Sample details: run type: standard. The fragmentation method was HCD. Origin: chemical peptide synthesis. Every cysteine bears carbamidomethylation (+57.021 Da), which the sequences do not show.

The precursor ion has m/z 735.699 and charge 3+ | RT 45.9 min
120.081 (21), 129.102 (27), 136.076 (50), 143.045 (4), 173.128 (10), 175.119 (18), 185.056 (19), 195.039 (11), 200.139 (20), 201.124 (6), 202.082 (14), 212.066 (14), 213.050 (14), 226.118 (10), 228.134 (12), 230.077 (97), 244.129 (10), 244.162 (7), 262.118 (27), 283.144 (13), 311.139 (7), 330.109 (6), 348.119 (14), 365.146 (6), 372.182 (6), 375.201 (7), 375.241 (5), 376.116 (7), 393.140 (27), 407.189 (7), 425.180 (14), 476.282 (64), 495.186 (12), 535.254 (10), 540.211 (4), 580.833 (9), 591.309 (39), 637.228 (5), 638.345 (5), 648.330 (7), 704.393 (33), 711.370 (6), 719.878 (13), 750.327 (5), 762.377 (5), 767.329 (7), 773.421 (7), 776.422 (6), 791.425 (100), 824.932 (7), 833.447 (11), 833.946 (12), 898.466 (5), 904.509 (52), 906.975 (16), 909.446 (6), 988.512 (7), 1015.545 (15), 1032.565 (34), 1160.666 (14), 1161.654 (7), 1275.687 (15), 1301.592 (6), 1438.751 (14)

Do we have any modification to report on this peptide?
Modifications to report: none.

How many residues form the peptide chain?
Residues: 18.

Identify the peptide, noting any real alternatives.
DNYFNIYDKQLSLDTSIR
Assignment confidence: almost certain, 99%

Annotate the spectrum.
imm. F at 120.08, imm. Y at 136.08, int(LS-CO) at 173.13, y1 at 175.12, int(NI-CO) at 200.14, int(LS) at 201.12, a2 at 202.08, b2-H2O at 212.07, b2-NH3 at 213.05, int(NI) at 228.13, b2 at 230.08, int(DK) at 244.13, int(FN) at 262.12, int(YF-CO) at 283.14, int(YF) at 311.14, a3 at 365.15, int(FNI) at 375.20, y3 at 375.24, b3-NH3 at 376.12, b3 at 393.14, int(YDK) at 407.19, int(NYF) at 425.18, y4 at 476.28, int(YDKQ) at 535.25, b4 at 540.21, y10++ at 580.83, y5 at 591.31, b5-NH3 at 637.23, y11++ at 638.35, y6 at 704.39, y12-NH3++ at 711.37, y12++ at 719.88, b6 at 767.33, y7-H2O at 773.42, y13++ at 776.42, y7 at 791.43, y14-NH3++ at 824.93, y14++ at 833.45, y14++ isotope at 833.95, y15-NH3++ at 898.47, y8 at 904.51, y15++ at 906.98, y16++ at 988.51, y9-NH3 at 1015.55, y9 at 1032.57, y10 at 1160.67, y11 at 1275.69, b10 at 1301.59, y12 at 1438.75

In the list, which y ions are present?
y1, y3, y4, y5, y6, y7, y8, y9, y10, y11, y12, y13, y14, y15 and y16.

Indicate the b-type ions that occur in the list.
b2, b3, b4, b6 and b10.

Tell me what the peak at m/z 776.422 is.
For m/z 776.422, the assignment is y13++: the last 13 residues (IYDKQLSLDTSIR), charge 2+.

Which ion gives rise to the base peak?
That peak, m/z 791.425, is y7: the last 7 residues (SLDTSIR), charge 1+.